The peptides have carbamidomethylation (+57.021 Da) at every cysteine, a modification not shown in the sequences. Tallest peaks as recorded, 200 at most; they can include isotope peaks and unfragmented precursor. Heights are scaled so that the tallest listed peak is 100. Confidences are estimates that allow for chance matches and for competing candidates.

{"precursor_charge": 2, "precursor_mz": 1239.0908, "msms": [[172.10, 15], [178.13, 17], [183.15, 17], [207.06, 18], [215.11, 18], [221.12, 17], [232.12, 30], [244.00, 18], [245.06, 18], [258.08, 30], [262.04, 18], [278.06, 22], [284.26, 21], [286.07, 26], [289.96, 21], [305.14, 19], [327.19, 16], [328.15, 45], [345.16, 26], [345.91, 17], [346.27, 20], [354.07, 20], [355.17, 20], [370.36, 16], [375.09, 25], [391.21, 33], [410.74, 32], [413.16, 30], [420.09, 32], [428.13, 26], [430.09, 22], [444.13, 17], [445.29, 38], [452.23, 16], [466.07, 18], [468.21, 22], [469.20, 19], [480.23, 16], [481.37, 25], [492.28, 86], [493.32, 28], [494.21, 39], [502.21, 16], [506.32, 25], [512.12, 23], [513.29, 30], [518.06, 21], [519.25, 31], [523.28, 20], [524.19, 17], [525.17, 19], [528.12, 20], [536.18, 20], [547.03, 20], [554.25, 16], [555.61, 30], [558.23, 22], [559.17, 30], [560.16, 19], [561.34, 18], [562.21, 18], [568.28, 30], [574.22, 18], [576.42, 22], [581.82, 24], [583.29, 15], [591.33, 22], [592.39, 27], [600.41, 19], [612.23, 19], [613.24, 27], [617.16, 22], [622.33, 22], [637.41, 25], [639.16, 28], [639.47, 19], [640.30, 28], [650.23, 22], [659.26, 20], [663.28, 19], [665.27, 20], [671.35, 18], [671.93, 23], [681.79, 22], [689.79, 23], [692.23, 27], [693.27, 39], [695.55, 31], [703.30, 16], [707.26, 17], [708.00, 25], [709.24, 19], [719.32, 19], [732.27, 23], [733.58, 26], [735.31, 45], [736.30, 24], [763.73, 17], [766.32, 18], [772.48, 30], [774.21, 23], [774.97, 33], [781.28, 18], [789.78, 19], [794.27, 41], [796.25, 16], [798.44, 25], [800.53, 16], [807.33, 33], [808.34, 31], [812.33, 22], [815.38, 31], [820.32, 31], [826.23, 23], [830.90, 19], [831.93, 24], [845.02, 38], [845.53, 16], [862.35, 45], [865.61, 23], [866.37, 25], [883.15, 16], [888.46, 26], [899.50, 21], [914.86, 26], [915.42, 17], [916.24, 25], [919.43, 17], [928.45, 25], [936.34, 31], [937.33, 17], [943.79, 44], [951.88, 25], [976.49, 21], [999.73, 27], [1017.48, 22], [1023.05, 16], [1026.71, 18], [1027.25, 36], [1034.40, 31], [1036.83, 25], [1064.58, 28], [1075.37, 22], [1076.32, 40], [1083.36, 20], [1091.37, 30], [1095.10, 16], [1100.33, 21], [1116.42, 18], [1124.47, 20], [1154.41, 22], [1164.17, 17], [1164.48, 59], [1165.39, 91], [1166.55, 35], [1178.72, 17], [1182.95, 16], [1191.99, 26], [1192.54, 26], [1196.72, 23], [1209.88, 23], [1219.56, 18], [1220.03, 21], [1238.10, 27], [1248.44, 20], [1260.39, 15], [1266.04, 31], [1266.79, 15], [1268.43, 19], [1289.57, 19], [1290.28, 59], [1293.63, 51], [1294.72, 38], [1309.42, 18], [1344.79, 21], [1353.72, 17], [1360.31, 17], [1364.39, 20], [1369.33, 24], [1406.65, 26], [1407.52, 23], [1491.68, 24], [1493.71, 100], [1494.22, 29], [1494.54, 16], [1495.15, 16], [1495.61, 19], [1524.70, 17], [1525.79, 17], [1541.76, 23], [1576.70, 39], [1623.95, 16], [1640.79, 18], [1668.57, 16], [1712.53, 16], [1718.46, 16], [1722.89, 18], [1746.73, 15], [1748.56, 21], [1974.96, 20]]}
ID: YGMSDLGLM[Oxidation]SLETQQSEVFLGR
Confidence: 85%
Not ruled out: something unlisted, 15%
Modified residues: oxidation on M9 | Molecular formula: C106H169N27O37S2 | Cleavages seen: 12 of 21 | Source protein: ATP-dependent zinc metalloprotease FtsH (ftsH, Q10W04) | Position in protein: 527-548 | Organism: Trichodesmium erythraeum | Stretches of unproven order: Y1-G2, M3-D5, L6-L8, T13-Q15, S16-E17, G21-R22
Peak identities: 232.12 -> y_2, 345.16 -> y_3, 492.28 -> y_4, 591.33 -> y_5, 807.33 -> y_7, 1164.48 -> y_10, 1293.63 -> y_11, 1406.65 -> y_12, 1493.71 -> y_13, 1640.79 -> y_14, 221.12 -> b_2, 554.25 -> b_5, 215.11 -> y_2-NH3, 327.19 -> y_3-H2O, 328.15 -> y_3-NH3, 703.30 -> y_6-NH3, 536.18 -> b_5-H2O, 493.32 -> y_4+i, 1294.72 -> y_11+i, 1407.52 -> y_12+i

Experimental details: Sample species: Trichodesmium erythraeum IMS101. Sample conditions: strain: IMS101. Protease used: trypsin. Instrument: Orbitrap Fusion. MS2 resolution: low (0.5 m/z tolerance).